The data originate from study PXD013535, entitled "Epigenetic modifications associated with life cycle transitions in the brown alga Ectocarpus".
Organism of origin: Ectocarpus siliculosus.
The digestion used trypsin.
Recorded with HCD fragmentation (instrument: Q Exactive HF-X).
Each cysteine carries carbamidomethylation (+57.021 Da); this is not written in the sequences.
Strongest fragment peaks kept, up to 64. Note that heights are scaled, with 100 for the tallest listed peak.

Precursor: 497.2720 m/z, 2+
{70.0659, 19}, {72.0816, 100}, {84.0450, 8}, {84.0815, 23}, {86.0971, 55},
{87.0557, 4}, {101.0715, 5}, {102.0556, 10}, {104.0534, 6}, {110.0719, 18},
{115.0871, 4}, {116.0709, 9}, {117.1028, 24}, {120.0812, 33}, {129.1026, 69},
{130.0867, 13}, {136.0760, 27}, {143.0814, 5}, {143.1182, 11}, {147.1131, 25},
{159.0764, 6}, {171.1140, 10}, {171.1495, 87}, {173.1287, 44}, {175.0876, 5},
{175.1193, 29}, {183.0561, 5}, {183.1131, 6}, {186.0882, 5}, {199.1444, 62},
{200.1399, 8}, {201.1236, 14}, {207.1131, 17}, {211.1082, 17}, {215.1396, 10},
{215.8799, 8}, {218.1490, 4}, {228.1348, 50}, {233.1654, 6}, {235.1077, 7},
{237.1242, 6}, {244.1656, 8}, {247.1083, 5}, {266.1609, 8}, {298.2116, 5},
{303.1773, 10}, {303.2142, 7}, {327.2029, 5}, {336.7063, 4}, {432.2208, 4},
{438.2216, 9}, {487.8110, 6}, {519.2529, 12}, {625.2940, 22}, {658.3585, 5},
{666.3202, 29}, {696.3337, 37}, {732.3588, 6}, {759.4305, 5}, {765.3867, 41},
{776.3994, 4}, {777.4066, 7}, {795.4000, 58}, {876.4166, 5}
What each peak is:
175.12	y1 +R
625.29	y5
696.33	y6 +A
795.40	y7 +V
199.14	b2 +VV
298.21	b3 +V
171.15	a2
72.08	imm. V
84.05	imm. E-H2O
102.06	imm. E
136.08	imm. Y
Candidates, best first: {"VVVAESYAR": "95%"}
Modified residues: none
Chemical formula: C44H72N12O14
Precursor mass error: +0.4 ppm
Intensity explained: 38%
Species: Ectocarpus siliculosus
Residues whose order the peaks leave open: E5-A8
Likely co-fragmented peptide: VQVFSEQR/2 at m/z 496.76, with b2 228.13, y2 303.18, b3 327.20, y3 432.22, y4 519.25, y5 666.32, y6 765.39